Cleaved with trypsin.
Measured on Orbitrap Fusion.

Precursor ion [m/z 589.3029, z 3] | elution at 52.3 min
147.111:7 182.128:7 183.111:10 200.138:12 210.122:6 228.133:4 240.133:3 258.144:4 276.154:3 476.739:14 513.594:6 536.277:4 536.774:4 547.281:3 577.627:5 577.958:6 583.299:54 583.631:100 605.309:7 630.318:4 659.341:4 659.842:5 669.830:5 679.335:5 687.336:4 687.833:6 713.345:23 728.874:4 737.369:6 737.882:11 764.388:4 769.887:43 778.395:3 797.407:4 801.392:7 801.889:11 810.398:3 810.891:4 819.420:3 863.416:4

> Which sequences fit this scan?
1. QVLSEKEYREEVEK: 99%

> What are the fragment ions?
147.111 → y1
276.154 → y2
476.739 → y7++
605.309 → y9++
669.830 → y10++
713.345 → y11++
769.887 → y12++
513.594 → y12+++
819.420 → y13++
228.133 → b2
810.398 → b13++
258.144 → y2-H2O
210.122 → b2-H2O
797.407 → b7-NH3
687.336 → b11-H2O++
687.833 → b11-NH3++
737.369 → b12-NH3++
801.392 → b13-H2O++
801.889 → b13-NH3++
200.138 → a2
583.299 → prec-H2O+++
583.631 → prec-NH3+++